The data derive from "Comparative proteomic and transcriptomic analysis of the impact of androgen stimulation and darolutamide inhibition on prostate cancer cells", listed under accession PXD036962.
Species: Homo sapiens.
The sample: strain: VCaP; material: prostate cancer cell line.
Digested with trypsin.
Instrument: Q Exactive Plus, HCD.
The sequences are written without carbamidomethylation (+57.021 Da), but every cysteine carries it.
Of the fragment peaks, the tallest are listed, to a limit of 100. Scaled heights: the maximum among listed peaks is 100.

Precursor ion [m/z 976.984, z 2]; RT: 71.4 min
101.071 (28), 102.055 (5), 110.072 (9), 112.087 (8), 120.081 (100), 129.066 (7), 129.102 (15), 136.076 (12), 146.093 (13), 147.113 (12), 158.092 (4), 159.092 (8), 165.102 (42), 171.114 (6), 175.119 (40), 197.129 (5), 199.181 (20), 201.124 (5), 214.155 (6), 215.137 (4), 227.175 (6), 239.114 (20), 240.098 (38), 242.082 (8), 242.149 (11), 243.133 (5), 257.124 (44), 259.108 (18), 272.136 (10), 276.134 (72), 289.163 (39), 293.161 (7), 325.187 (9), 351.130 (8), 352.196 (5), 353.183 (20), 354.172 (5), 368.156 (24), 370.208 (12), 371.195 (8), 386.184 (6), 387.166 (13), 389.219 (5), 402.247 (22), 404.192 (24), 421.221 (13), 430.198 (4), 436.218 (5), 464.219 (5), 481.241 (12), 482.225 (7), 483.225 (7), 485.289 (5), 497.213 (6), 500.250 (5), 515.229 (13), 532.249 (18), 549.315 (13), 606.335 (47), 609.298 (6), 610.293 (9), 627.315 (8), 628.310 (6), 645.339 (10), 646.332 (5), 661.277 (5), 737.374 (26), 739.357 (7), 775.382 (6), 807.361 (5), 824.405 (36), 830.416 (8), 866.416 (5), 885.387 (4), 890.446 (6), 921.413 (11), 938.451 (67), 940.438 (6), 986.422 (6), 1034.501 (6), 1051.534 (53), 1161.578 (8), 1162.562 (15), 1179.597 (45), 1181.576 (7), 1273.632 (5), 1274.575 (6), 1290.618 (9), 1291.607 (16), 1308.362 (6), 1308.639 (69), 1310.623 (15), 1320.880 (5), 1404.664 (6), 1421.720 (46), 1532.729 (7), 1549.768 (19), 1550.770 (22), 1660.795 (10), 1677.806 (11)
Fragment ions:
175.119 → y1 +R
289.163 → y2 +N
402.247 → y3 +I
549.315 → y4 +F
606.335 → y5 +G
737.374 → y6 +M
824.405 → y7 +S
938.451 → y8 +N
1051.534 → y9 +L
1179.597 → y10 +Q
1308.639 → y11 +E
1421.720 → y12 +L
1549.768 → y13 +Q
775.382 → y13 2+
276.134 → b2 +FQ
404.192 → b3 +Q
532.249 → b4 +Q
645.339 → b5 +L
1404.664 → b12
158.092 → y1-NH3
272.136 → y2-NH3
921.413 → y8-NH3
1034.501 → y9-NH3
1161.578 → y10-H2O
1162.562 → y10-NH3
1290.618 → y11-H2O
1291.607 → y11-NH3
1532.729 → y13-NH3
1660.795 → y14-NH3
830.416 → y14-H2O 2+
259.108 → b2-NH3
386.184 → b3-H2O
387.166 → b3-NH3
515.229 → b4-NH3
627.315 → b5-H2O
628.310 → b5-NH3
214.155 → QL-CO internal
215.137 → LE-CO internal
242.149 → QL internal
243.133 → LE internal
257.124 → QQ internal
353.183 → QLE-H2O internal
370.208 → QQL internal
371.195 → QLE internal
101.071 → immonium Q
102.055 → immonium E
112.087 → immonium R-NH3
120.081 → immonium F
1550.770 → y13 isotope
Sequence: FQQQLEQLNSMGFINR
ID confidence: 95%
Chemical formula: C85H133N25O26S | Theoretical neutral mass: 1951.9574 Da | Explained intensity: 70% | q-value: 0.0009 | Stretches of unproven order: F1-Q2